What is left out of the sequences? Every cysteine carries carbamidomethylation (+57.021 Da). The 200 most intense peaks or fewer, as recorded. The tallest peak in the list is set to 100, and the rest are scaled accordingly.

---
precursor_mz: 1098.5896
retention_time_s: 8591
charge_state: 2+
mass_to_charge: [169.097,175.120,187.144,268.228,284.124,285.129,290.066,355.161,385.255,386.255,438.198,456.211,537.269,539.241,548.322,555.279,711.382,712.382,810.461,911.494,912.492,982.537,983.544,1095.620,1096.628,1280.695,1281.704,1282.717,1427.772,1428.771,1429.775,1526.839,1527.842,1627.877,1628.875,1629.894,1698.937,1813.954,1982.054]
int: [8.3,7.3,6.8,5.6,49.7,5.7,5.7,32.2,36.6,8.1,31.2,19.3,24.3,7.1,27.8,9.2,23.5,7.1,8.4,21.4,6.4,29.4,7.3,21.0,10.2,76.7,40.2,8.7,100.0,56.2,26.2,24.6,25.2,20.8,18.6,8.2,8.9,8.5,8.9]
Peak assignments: 175.120 (y1 +R) | 385.255 (y3 +PI) | 548.322 (y4 +Y) | 711.382 (y5 +Y) | 810.461 (y6 +V) | 911.494 (y7 +T) | 982.537 (y8 +A) | 1095.620 (y9 +L) | 1280.695 (y11 +GQ) | 1427.772 (y12 +F) | 1526.839 (y13 +V) | 1627.877 (y14 +T) | 1698.937 (y15 +A) | 1813.954 (y16 +D) | 1982.054 (y18 +PA) | 187.144 (a2) | 169.097 (internal PA) | 284.124 (internal PAD) | 355.161 (internal PADA) | 456.211 (internal PADAT) | 537.269 (internal YYPI) | 555.279 (internal PADATV) | 285.129 (internal PAD M+1) | 386.255 (y3 M+1) | 712.382 (y5 M+1) | 912.492 (y7 M+1) | 983.544 (y8 M+1) | 1096.628 (y9 M+1) | 1281.704 (y11 M+1) | 1282.717 (y11 M+2) | 1428.771 (y12 M+1) | 1429.775 (y12 M+2) | 1527.842 (y13 M+1) | 1628.875 (y14 M+1)
Possible sequences:
  ITPADATVFGQLATVYYPIR | confident
Mods: none
Calculated monoisotopic mass: 2195.1627 Da
Mass error: +0.9 ppm
Share of listed intensity explained: 93%
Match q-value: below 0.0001
From protein: CaDmium Responsive (cdr-4, G5EDZ7)
Residues: 226-245
Measured neutral mass: 2195.165 Da
Order not shown by the fragments: I1-T2, P3-A4, G10-Q11, P18-I19

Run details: The sample is from Caenorhabditis elegans. The digestion used trypsin. Precursors were fragmented using HCD; instrument: Q Exactive HF.